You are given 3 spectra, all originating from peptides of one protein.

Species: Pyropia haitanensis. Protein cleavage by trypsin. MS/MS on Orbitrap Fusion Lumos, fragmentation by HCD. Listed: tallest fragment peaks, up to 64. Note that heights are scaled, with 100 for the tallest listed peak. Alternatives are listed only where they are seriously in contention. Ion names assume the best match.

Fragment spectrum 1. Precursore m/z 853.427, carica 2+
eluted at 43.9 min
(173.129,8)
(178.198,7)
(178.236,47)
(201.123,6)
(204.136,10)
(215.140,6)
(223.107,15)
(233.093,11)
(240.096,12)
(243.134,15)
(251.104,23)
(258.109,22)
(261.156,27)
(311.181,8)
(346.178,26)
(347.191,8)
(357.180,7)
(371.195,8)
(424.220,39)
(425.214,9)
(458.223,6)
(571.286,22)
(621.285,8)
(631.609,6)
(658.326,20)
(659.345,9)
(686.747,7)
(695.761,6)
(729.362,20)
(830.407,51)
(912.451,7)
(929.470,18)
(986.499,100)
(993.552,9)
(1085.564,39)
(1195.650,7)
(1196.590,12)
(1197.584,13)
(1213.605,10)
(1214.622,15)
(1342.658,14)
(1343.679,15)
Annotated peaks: {"y2": 204.136, "y3": 261.156, "y4": 424.220, "y5": 571.286, "y6": 658.326, "y7": 729.362, "y8": 830.407, "y9": 929.470, "y10": 986.499, "y11": 1085.564, "y12": 1213.605, "y13": 1342.658, "b2": 251.104, "b5": 621.285, "y9-NH3": 912.451, "y12-NH3": 1196.590, "b2-H2O": 233.093, "b3-H2O": 346.178, "a2": 223.107, "int. SI-CO": 173.129, "int. SI": 201.123, "int. IE-CO": 215.140, "int. EQ-H2O": 240.096, "int. IE": 243.134, "int. EQ": 258.109, "int. EQV": 357.180, "int. IEQ": 371.195, "int. SIEQ": 458.223, "y12-NH3 M+1": 1197.584}
Peptide call: YSIEQVGVTASFYGGK
Match confidence: high
Also possible: none

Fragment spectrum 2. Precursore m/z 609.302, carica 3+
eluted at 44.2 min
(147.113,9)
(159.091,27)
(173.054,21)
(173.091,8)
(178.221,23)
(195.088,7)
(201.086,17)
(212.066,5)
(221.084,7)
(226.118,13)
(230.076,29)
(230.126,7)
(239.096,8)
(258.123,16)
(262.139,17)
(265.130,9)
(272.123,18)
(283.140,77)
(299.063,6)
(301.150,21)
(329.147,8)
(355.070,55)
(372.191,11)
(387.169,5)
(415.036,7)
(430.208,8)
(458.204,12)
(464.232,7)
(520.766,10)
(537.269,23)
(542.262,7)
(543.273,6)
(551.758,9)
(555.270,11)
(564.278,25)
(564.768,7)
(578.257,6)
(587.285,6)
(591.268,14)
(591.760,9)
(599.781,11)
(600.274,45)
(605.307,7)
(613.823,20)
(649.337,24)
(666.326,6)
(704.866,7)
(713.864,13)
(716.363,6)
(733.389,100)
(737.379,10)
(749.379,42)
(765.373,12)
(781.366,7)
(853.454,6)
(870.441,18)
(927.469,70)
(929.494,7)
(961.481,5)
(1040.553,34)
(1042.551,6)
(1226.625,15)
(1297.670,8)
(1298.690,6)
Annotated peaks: {"y1": 147.113, "y2": 262.139, "y4": 537.269, "y6": 733.389, "y7": 870.441, "y8": 927.469, "y8 2+": 464.232, "y9": 1040.553, "y10": 1226.625, "y10 2+": 613.823, "y11": 1297.670, "y11 2+": 649.337, "y12 2+": 713.864, "y13 2+": 749.379, "b2": 173.054, "b3": 230.076, "b4": 329.147, "b7": 600.274, "y3-H2O": 372.191, "y6-NH3": 716.363, "y10-NH3 2+": 605.307, "y12-H2O 2+": 704.866, "b3-H2O": 212.066, "a4": 301.150, "int. AE-CO": 173.091, "int. GH": 195.088, "int. AE": 201.086, "int. AW": 258.123, "int. DGV": 272.123, "int. EAW": 387.169, "int. AEAW": 458.204, "int. PVFQD": 587.285, "immonium W": 159.091}
Peptide call: GDGVAEAWLGHPVFQDK
Match confidence: high
Also possible: none

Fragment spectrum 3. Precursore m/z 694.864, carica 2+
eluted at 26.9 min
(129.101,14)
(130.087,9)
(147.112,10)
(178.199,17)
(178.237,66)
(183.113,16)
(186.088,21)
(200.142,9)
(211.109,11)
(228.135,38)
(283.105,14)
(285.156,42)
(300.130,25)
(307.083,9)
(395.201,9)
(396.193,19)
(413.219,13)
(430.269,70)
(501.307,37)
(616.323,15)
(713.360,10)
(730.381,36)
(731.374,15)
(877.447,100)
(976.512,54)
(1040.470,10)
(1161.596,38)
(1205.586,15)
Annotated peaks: {"y1": 147.112, "y4": 430.269, "y5": 501.307, "y6": 616.323, "y7": 730.381, "y8": 877.447, "y9": 976.512, "y11": 1161.596, "b2": 228.135, "b3": 285.156, "b4": 413.219, "y1-H2O": 129.101, "y1-NH3": 130.087, "y7-NH3": 713.360, "b2-NH3": 211.109, "b4-H2O": 395.201, "b4-NH3": 396.193, "a2": 200.142, "int. GQ": 186.088, "int. NGQ": 300.130}
Peptide call: LNGQVFNDAPSVK
Match confidence: high
Also possible: none

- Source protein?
  Photosystem II CP47 reaction center protein (psbB, Q1XDG4, Pyropia yezoensis).

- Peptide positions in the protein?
  GDGVAEAWLGHPVFQDK (333-349), YSIEQVGVTASFYGGK (390-405), LNGQVFNDAPSVK (406-418).

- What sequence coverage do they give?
  Out of 509 residues, 46; that is 9%.